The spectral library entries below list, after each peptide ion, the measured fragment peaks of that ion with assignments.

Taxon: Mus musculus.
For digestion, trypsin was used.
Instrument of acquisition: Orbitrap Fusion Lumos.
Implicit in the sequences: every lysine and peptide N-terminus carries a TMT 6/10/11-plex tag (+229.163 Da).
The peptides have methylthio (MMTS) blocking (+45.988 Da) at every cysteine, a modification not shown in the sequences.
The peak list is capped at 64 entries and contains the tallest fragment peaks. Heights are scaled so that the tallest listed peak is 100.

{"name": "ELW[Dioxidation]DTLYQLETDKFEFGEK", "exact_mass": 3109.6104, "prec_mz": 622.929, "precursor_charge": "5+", "mz_values": [102.055, 120.081, 136.076, 173.071, 178.326, 181.097, 197.128, 201.066, 214.155, 215.139, 217.082, 230.170, 244.157, 249.123, 249.160, 292.129, 312.155, 313.244, 330.270, 336.681, 359.213, 376.276, 405.213, 435.714, 444.302, 444.719, 472.297, 478.258, 505.319, 544.329, 556.331, 557.313, 562.340, 574.340, 634.376, 671.893, 672.353, 685.372, 690.366, 703.382, 709.408, 721.408, 729.406, 749.403, 779.930, 787.382, 805.393, 816.466, 822.455, 835.445, 838.451, 844.450, 850.451, 870.419, 888.429, 900.992, 906.440, 979.493, 983.503, 985.518, 1001.513, 1019.524, 1092.576, 1182.587], "intensity_values": [9, 72, 78, 25, 7, 18, 7, 12, 7, 8, 6, 59, 7, 7, 7, 35, 8, 7, 8, 12, 39, 74, 10, 7, 9, 6, 64, 11, 25, 6, 12, 13, 100, 15, 7, 23, 24, 8, 17, 14, 63, 8, 13, 7, 38, 24, 32, 8, 9, 10, 16, 23, 21, 14, 47, 25, 39, 13, 6, 11, 32, 36, 10, 7], "assignment": ["imm(E)", "imm(F)", "imm(Y)", "", "", "", "internal TL-18", "", "", "internal TL", "internal DT", "intact tag", "y2-18(2+)", "", "", "internal YQ", "", "", "", "", "b1", "y1", "internal LYQ", "", "a2", "", "b2", "", "y2", "y3-18", "internal TDK-18", "", "y3", "internal TDK", "internal KFE", "y7(2+)", "b3-18", "", "b3", "internal ETDK", "y4", "internal TDKF", "y8(2+)", "internal DKFE", "y9(2+)", "b4-18", "b4", "", "", "y10-18(2+)", "y5", "y10(2+)", "", "", "b5-18", "y11(2+)", "b5", "", "", "y6", "b6-18", "b6", "", "b7"]}
Reliability: fairly confident